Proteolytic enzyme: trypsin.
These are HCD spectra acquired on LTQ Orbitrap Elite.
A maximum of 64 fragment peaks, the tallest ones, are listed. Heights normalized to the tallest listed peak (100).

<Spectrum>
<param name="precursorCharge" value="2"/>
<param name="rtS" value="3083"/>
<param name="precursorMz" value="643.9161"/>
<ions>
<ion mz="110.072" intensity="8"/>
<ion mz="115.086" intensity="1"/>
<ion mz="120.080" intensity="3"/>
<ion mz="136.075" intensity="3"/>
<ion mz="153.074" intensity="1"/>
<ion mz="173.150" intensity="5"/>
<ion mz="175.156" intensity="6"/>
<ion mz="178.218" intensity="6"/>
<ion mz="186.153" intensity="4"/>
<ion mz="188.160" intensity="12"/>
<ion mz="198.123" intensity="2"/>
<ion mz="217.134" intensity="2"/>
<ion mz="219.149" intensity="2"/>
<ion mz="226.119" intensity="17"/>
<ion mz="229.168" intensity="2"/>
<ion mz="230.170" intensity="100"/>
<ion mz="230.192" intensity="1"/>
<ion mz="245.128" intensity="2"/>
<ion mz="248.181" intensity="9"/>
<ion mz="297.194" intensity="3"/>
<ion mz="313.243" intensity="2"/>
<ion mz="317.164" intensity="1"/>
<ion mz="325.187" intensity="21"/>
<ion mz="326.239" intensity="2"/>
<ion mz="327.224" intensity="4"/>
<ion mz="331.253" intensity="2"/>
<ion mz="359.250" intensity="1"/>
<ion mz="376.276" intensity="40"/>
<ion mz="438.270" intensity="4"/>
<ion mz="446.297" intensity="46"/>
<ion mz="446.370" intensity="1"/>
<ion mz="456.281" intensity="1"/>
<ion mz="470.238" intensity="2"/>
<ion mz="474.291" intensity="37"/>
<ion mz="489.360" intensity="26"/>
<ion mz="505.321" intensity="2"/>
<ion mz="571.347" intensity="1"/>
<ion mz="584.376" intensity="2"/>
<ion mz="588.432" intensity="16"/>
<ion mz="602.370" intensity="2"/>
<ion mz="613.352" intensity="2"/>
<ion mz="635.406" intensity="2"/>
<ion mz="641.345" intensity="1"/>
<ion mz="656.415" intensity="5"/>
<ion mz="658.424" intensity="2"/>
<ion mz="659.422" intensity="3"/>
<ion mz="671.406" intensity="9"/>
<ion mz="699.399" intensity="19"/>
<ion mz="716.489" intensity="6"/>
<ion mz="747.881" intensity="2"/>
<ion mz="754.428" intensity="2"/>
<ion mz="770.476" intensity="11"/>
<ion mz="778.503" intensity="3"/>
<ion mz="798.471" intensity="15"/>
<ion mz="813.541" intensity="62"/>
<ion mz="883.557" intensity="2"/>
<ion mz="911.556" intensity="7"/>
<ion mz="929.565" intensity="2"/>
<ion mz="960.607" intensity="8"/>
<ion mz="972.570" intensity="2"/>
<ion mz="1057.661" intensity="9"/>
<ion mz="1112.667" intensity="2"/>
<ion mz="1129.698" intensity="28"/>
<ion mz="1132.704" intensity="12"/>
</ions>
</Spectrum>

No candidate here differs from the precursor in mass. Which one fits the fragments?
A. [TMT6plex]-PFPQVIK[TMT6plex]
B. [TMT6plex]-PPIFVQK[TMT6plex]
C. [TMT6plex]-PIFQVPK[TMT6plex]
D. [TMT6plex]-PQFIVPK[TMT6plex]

A, i.e. [TMT6plex]-PFPQVIK[TMT6plex]. Matched b and y fragment ions: 12 for A, 4 for B, 4 for C and 4 for D.

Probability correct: 99%
Peaks accounted for: imm(F) = 120.080; internal PQ-CO = 198.123; internal FP-CO = 217.134; internal PQ = 226.119; whole tag = 230.170; internal FP = 245.128; internal PQV = 325.187; b1 = 327.224; y1-NH3 = 359.250; y1 = 376.276; internal PQVI = 438.270; a2 = 446.297; b2-H2O = 456.281; b2 = 474.291; y2 = 489.360; b3 = 571.347; y3 = 588.432; prec-NH3^2 = 635.406; a4 = 671.406; b4 = 699.399; y4 = 716.489; a5 = 770.476; b5 = 798.471; y5 = 813.541; a6 = 883.557; b6 = 911.556; y6 = 960.607